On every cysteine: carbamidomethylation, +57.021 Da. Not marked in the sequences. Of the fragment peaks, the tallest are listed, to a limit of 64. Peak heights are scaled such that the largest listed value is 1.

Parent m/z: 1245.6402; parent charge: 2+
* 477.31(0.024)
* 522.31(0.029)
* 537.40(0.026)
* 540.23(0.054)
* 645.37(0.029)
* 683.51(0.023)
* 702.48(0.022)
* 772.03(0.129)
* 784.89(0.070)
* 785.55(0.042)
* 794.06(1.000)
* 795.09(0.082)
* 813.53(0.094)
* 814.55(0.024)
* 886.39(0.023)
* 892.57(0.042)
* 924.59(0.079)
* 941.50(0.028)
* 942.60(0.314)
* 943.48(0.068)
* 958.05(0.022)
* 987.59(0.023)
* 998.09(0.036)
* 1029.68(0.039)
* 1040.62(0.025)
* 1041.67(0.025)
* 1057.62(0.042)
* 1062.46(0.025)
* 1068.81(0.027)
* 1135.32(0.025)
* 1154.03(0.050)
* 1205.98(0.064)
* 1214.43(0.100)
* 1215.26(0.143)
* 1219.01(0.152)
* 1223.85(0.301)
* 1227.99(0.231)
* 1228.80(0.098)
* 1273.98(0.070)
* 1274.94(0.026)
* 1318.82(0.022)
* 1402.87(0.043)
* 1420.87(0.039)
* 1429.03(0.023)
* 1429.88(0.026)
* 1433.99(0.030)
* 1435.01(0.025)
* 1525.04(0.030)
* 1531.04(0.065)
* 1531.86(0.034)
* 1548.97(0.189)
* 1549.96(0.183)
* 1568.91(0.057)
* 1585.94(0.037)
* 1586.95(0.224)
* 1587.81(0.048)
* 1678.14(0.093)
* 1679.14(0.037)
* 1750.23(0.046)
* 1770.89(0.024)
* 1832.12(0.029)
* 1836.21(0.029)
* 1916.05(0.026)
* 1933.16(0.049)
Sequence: ALGIFTVSDHILR(+10)DEATTPEER(+10)
Assignment confidence: 90%
Formula: C95[13C]12H172N22[15N]8O37
Theoretical neutral mass: 2489.2665 Da
Precursor mass error: -0.3 ppm
Matched intensity: 61%
Bond coverage: 8 of 21
Source protein: Purine nucleoside phosphorylase DeoD-type (deoD, A0A0H3K9T7)
Position in protein: 199-220
Taxon: Staphylococcus aureus
Order taken from the database: A1-I4, F5-V7, S8-D9, A16-R22
Ion assignments: 813.53 -> y7+; 942.60 -> y8+; 1057.62 -> y9+; 1223.85 -> y10+; 1586.95 -> y13+; 794.06 -> y13++; 1068.81 -> y18++; 702.48 -> b7+; 1041.67 -> b10+; 1433.99 -> b13+; 1548.97 -> b14+; 1678.14 -> b15+; 522.31 -> y4-H2O+; 924.59 -> y8-H2O+; 1040.62 -> y9-NH3+; 1318.82 -> y11-H2O+; 1568.91 -> y13-H2O+; 1770.89 -> y15-H2O+; 1531.04 -> b14-H2O+; 1832.12 -> b17-H2O+; 1933.16 -> b18-H2O+; 814.55 -> y7+ isotope; 943.48 -> y8+ isotope; 1435.01 -> b13+ isotope; 1549.96 -> b14+ isotope; 1587.81 -> y13+ isotope; 1679.14 -> b15+ isotope

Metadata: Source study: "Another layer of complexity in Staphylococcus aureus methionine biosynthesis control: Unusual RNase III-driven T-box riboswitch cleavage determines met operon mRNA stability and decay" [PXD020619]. The sample was sourced from Staphylococcus aureus subsp. aureus str. Newman. enzyme=trypsin. Fragment m/z values are accurate only to about 0.5.